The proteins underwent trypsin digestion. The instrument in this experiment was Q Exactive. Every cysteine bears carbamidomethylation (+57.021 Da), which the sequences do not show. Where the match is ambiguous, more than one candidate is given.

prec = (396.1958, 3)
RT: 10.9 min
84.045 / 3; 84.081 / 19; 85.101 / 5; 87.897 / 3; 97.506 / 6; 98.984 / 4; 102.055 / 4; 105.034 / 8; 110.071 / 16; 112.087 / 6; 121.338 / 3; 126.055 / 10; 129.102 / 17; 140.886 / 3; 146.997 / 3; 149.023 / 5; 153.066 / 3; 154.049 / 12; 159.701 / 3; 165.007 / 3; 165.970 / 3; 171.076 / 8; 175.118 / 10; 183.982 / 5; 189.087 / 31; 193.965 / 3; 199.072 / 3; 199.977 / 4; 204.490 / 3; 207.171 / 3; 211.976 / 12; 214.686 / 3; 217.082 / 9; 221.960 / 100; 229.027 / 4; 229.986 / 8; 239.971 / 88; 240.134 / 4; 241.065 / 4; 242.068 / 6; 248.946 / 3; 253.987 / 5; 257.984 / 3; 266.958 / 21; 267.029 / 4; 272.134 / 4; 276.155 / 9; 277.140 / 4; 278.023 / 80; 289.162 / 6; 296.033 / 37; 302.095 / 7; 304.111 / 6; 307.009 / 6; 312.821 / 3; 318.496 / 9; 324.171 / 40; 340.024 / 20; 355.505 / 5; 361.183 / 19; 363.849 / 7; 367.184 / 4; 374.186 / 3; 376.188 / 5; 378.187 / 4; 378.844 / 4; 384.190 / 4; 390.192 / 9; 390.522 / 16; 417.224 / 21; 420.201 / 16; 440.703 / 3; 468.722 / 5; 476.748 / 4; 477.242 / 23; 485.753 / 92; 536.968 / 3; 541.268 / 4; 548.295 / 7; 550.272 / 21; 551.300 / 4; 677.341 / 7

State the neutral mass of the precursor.
1185.566 Da, calculated as (m/z − 1.00728) × 3.

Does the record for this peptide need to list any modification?
No, none.

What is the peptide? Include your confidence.
SEHREKMNR
Chance of being right: 99%
Alternatives: none

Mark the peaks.
84.045 = immonium E-H2O, 84.081 = immonium K-NH3, 102.055 = immonium E, 110.071 = immonium H, 112.087 = immonium R-NH3, 175.118 = y1, 189.087 = a2, 199.072 = b2-H2O, 217.082 = b2, 272.134 = y2-NH3, 289.162 = y2, 324.171 = y7^3+, 367.184 = y8^3+, 374.186 = internal KMN, 384.190 = b6^2+, 390.192 = prec-H2O^3+, 390.522 = prec-NH3^3+, 417.224 = y6^2+, 420.201 = y3, 440.703 = b7-H2O^2+, 476.748 = y7-H2O^2+, 477.242 = y7-NH3^2+, 485.753 = y7^2+, 541.268 = y8-H2O^2+, 548.295 = y4, 550.272 = y8^2+, 551.300 = internal HREK, 677.341 = y5